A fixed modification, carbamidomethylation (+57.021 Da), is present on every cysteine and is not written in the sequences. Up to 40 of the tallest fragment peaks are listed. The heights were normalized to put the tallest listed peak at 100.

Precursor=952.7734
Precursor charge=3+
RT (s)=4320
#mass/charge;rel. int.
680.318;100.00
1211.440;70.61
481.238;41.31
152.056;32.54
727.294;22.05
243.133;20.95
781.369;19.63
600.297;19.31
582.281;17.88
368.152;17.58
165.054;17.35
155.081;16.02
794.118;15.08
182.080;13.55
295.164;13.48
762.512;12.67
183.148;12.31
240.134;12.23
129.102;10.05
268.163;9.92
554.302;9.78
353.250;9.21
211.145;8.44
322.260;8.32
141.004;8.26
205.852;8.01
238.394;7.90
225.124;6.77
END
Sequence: KLDDQS(+79.97)EDEALELEGPLITPGSGSIY (prob. 0.90)
Modified residues: phosphorylation on S6; Error: -0.6 ppm; Protein: Fermitin family homolog 2 (FERMT2, Q96AC1); Residues the ladder does not order: K1-Q5, S6-A10, L11-E12, L13-I18, P20-S24
Identified fragments: y7 at 680.318, b10 at 1211.440, b12^2+ at 727.294, internal LE at 243.133, y8 at 781.369, b5 at 600.297, b5-H2O at 582.281, internal GP at 155.081, y1 at 182.080, y2 at 295.164, internal PL-CO at 183.148, internal GPL at 268.163, internal PL at 211.145, internal LE-H2O at 225.124

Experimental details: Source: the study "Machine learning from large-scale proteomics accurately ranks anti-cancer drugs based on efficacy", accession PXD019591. The origin of the sample is Homo sapiens. Peptides were generated by digestion with trypsin. Note that the instrument was Q Exactive Plus.